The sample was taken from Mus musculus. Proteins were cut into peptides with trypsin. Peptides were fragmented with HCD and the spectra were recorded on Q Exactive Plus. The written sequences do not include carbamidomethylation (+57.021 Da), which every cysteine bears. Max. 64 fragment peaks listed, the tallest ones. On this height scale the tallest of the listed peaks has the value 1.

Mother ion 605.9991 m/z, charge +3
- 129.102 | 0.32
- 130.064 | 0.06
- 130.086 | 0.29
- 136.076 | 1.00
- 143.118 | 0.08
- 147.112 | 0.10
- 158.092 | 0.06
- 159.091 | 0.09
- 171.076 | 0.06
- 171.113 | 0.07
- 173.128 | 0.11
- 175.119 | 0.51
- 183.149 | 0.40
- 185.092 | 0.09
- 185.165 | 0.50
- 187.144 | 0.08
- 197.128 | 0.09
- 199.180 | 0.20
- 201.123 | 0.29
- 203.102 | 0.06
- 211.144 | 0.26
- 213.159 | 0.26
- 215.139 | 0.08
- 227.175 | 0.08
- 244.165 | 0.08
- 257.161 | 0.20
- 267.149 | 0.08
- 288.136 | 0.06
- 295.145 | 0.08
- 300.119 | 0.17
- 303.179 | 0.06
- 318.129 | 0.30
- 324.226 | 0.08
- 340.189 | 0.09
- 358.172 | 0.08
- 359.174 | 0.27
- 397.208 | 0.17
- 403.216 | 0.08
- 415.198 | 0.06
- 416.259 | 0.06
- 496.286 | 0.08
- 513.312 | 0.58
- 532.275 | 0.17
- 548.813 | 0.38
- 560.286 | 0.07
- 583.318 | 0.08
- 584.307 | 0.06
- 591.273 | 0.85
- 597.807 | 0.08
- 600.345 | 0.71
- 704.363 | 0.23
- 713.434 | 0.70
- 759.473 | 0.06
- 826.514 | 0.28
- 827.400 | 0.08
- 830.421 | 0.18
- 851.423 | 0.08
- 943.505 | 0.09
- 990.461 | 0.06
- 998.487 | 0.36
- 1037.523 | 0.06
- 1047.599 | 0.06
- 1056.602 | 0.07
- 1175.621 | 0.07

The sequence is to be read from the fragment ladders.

For the precursor at m/z 605.9991 in charge state 3+, the neutral mass is 1814.975 Da.

The y series is read from the C-terminus and starts from water plus a proton (19.018):
y1 175.119: +156.101 = R
y2 303.179: +128.060 = Q
y3 416.259: +113.080 = L/I
y4 513.312: +97.053 = P
y5 600.345: +87.033 = S
y6 713.434: +113.089 = L/I
y7 826.514: +113.080 = L/I
From: last y ion; to: whole peptide (MH+); difference: 989.47 = a gap (residues unknown)

The b series is read from the N-terminus and starts from a proton (1.007):
b2 203.102: +202.095 = perhaps A + M, or T + T (order unknown)
b3 318.129: +115.027 = D
b? 827.400: +509.271 = a gap (residues unknown)
b? 990.461: +163.061 = Y

These singly charged ions give only part of the sequence: <gap 202.095>D<gap 509.271>YLLSPLQR. Read L as L or I.

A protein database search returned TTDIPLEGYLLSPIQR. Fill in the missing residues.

TT accounts for the 202.095 gap (calc. 202.095).
IPLEG accounts for the 509.271 gap (calc. 509.285).
Calculated mass 1814.978 Da; observed 1814.975 Da.

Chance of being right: 99%
Interpreted peaks:
136.076	immonium Y
158.092	y(1)-NH3
173.128	int(LS-CO)
175.119	y(1)
183.149	int(IP-CO)
185.092	b(2)-H2O
199.180	int(LL-CO)
201.123	int(LS)
203.102	b(2)
211.144	int(IP)
227.175	int(LL)
257.161	y(4)²⁺
300.119	b(3)-H2O
303.179	y(2)
318.129	b(3)
324.226	int(IPL)
397.208	int(PLEG)
416.259	y(3)
496.286	y(4)-NH3
513.312	y(4)
583.318	y(5)-NH3
600.345	y(5)
713.434	y(6)
826.514	y(7)
827.400	b(8)
990.461	b(9)
1175.621	y(10)